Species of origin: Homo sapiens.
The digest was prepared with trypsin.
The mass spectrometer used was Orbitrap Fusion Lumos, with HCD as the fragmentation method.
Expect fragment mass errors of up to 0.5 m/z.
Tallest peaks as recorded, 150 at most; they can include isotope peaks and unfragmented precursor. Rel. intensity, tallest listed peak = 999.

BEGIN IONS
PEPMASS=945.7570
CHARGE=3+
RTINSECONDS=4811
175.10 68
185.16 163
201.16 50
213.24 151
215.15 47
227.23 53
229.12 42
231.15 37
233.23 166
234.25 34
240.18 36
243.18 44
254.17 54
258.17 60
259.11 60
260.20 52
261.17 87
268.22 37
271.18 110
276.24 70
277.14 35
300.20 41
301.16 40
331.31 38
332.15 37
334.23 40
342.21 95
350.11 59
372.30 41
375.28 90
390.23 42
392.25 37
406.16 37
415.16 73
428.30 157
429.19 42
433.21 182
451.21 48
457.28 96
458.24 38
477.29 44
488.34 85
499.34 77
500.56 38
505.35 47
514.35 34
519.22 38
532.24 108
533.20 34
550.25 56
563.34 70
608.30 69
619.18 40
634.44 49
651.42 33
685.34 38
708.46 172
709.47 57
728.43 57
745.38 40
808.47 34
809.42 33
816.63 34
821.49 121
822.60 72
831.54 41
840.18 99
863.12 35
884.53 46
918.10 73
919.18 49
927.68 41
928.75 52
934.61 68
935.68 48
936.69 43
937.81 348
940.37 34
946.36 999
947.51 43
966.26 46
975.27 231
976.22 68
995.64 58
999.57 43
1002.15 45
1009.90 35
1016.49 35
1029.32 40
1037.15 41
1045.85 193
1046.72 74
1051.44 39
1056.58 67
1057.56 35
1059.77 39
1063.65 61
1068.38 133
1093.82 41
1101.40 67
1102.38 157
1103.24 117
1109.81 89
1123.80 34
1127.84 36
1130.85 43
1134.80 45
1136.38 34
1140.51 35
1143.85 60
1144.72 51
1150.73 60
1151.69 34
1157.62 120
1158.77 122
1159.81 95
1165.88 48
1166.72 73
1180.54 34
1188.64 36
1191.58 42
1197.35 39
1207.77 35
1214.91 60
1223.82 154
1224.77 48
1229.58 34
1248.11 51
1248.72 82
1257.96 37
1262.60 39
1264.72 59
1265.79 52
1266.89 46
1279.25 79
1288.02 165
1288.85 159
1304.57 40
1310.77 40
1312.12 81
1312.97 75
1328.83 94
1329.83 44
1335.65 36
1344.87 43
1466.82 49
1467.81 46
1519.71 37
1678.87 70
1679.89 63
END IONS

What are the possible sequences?
DSM[+15.9949]TVC[+47.9847]WNRPDSDGGSEIIGYIVEK
Confidence: very likely

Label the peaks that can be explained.
175.10 a2, 185.16 b2-H2O, 276.24 y2, 350.11 b3, 375.28 y3, 433.21 b4-H2O, 451.21 b4, 488.34 y4, 532.24 b5-H2O or y9(2+), 550.25 b5, 651.42 y5, 685.34 b11(2+), 708.46 y6, 709.47 y6+i, 821.49 y7, 822.60 y7+i, 840.18 y16(2+), 918.10 y17(2+), 934.61 y8, 935.68 y8+i, 975.27 y18(2+), 1063.65 y9, 1068.38 y19(2+), 1140.51 b9-NH3, 1143.85 y20(2+), 1150.73 y10, 1151.69 y10+i, 1157.62 b9, 1207.77 y11, 1264.72 y12, 1265.79 y12+i, 1466.82 y14, 1467.81 y14+i, 1678.87 y16, 1679.89 y16+i

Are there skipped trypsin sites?
There are none.